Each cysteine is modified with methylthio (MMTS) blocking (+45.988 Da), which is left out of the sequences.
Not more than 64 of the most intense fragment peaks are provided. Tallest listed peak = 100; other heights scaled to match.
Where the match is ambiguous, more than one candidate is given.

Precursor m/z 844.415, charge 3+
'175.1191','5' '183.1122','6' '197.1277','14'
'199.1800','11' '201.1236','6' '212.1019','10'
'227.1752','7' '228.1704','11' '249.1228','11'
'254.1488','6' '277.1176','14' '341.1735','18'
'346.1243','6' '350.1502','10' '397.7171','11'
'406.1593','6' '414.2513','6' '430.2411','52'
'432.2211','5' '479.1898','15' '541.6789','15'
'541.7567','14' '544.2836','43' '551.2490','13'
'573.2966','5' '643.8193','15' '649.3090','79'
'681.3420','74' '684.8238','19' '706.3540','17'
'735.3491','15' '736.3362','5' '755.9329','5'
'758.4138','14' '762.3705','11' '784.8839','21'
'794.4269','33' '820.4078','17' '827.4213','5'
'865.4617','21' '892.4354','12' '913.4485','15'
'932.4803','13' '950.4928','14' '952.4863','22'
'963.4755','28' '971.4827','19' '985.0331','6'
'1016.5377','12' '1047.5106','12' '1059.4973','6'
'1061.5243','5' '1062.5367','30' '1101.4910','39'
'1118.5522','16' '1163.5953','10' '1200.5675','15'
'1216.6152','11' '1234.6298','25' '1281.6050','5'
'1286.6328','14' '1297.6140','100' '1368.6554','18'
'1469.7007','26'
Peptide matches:
1) KVWYEWAVTAPVCSAIHNPTGR (0.99)
Modifications: only the fixed ones
Formula: C115H171N31O30S2
Calculated mass: 2530.2250 Da
Protein's organism: Homo sapiens
Precursor neutral mass: 2530.223 Da
Peak identities: 175.1191 (y1) | 183.1122 (internal VT-H2O) | 197.1277 (internal PV) | 201.1236 (internal VT) | 212.1019 (internal NP) | 228.1704 (b2) | 341.1735 (y6++) | 346.1243 (internal PVC) | 350.1502 (internal WY) | 397.7171 (y7++) | 414.2513 (b3) | 430.2411 (y4) | 479.1898 (internal WYE) | 544.2836 (y5) | 551.2490 (y10++) | 573.2966 (b9-H2O++) | 649.3090 (y12++) | 681.3420 (y6) | 684.8238 (y13++) | 706.3540 (b5) | 735.3491 (y14++) | 784.8839 (y15++) | 794.4269 (y7) | 820.4078 (y16++) | 865.4617 (y8) | 892.4354 (b6) | 913.4485 (y17++) | 952.4863 (y9) | 963.4755 (b7) | 1059.4973 (y19++) | 1062.5367 (b8) | 1101.4910 (y10) | 1163.5953 (b9) | 1200.5675 (y11) | 1216.6152 (b10-H2O) | 1234.6298 (b10) | 1297.6140 (y12) | 1368.6554 (y13) | 1469.7007 (y14)

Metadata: Taxonomy: Homo sapiens. Digestion protease: trypsin. How were the spectra acquired? On Q Exactive, using HCD.